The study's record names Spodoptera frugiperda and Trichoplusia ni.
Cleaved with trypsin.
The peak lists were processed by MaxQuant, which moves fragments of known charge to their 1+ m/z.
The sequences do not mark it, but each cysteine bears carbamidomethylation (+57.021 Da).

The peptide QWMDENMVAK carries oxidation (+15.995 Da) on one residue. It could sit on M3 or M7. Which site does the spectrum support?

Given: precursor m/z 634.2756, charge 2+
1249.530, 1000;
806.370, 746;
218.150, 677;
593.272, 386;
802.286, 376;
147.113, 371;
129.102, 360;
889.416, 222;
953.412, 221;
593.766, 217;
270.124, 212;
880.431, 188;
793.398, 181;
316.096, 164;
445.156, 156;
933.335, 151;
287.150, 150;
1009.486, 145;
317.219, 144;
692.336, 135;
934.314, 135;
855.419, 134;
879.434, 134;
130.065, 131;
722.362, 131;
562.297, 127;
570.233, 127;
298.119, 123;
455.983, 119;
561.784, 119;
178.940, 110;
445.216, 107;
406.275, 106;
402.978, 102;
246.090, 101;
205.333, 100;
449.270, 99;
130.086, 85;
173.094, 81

The site that agrees with y5+ at 562.297 and y7+ at 806.370 is M3 and not M7. The site is M3, that is, QWM[Oxidation]DENMVAK.

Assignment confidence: firm, 99%
Peak assignments:
m/z 147.113: y1+
m/z 218.150: y2+
m/z 317.219: y3+
m/z 562.297: y5+
m/z 806.370: y7+
m/z 953.412: y8+
m/z 129.102: y1-H2O+
m/z 130.086: y1-NH3+
m/z 298.119: b2-NH3+
m/z 445.156: b3-NH3+
m/z 802.286: b6-H2O+
m/z 934.314: b7-NH3+
m/z 287.150: a2+
m/z 246.090: internal NM